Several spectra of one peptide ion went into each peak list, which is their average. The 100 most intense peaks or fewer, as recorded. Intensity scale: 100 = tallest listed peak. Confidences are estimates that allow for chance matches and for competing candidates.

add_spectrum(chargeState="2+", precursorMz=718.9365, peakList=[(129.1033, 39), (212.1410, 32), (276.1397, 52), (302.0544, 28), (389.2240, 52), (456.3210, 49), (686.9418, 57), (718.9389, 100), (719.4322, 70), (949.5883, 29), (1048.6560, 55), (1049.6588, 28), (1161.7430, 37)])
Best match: M(ox)KIVEVKHPLVK - fairly high
Calculated monoisotopic mass: 1435.8585 Da; Share of listed intensity explained: 96%; From protein: Uracil phosphoribosyltransferase (upp, P0A8F0); Protein positions: 1-12
Interpreted peaks: precursor++ at 718.9389 | precursor++ isotope at 719.4322 | precursor-CH4SO++ at 686.9418 | y9 at 1048.6560 | b2 at 276.1397 | b3 at 389.2240 | y4 at 456.3210 | y1-H2O at 129.1033 | y10 at 1161.7430 | b2-CH4SO at 212.1410 | y8 at 949.5883 | y9 isotope at 1049.6588

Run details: The sample material stems from Escherichia coli. The fragments were produced by HCD.